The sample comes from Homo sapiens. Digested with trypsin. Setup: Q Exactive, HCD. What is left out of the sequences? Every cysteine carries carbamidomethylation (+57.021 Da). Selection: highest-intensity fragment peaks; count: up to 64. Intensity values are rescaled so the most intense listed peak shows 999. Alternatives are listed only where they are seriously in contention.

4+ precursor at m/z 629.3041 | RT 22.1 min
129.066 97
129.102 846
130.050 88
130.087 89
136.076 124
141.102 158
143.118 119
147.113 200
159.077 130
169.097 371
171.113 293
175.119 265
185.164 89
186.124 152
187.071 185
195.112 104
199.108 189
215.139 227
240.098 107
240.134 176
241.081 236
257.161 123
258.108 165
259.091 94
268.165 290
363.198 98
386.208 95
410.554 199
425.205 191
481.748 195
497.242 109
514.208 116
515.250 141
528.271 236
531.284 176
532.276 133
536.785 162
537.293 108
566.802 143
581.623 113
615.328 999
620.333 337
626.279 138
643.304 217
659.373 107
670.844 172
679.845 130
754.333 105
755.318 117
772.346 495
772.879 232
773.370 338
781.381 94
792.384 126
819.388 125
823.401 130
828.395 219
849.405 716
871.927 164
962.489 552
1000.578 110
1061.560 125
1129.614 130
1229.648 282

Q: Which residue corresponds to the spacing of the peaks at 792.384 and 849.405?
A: The distance between the peaks is 57.021, which fits the residue mass of glycine (G), 57.021.

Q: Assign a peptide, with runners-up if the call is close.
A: KQEEQEPTGEEPAVLGGDKESTR
Est. probability: 99%

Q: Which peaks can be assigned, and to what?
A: {"int(PA-CO)": 141.102, "int(AV-CO)": 143.118, "int(TG)": 159.077, "int(PA)": 169.097, "int(AV)": 171.113, "y(1)": 175.119, "int(GE)": 187.071, "int(PT)": 199.108, "int(QE-H2O)": 240.098, "b(2)-NH3": 240.134, "int(EE-H2O)": 241.081, "b(2)": 257.161, "int(QE)": 258.108, "int(EE)": 259.091, "int(PAV)": 268.165, "y(3)": 363.198, "y(12)+++": 410.554, "y(8)++": 425.205, "y(9)++": 481.748, "b(4)": 515.250, "y(10)++": 531.284, "y(11)++": 566.802, "y(17)+++": 581.623, "y(12)++": 615.328, "y(5)": 620.333, "b(5)-NH3": 626.279, "b(5)": 643.304, "y(13)-H2O++": 670.844, "y(13)++": 679.845, "b(6)-H2O": 754.333, "b(6)-NH3": 755.318, "b(6)": 772.346, "y(15)++": 772.879, "y(7)": 792.384, "y(16)++": 823.401, "y(8)": 849.405, "y(17)++": 871.927, "y(9)": 962.489, "y(10)": 1061.560, "y(12)": 1229.648}

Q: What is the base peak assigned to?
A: It is y(12)++ at m/z 615.328: the last 12 residues (PAVLGGDKESTR), charge 2+.

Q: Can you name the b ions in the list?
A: b2, b4, b5 and b6.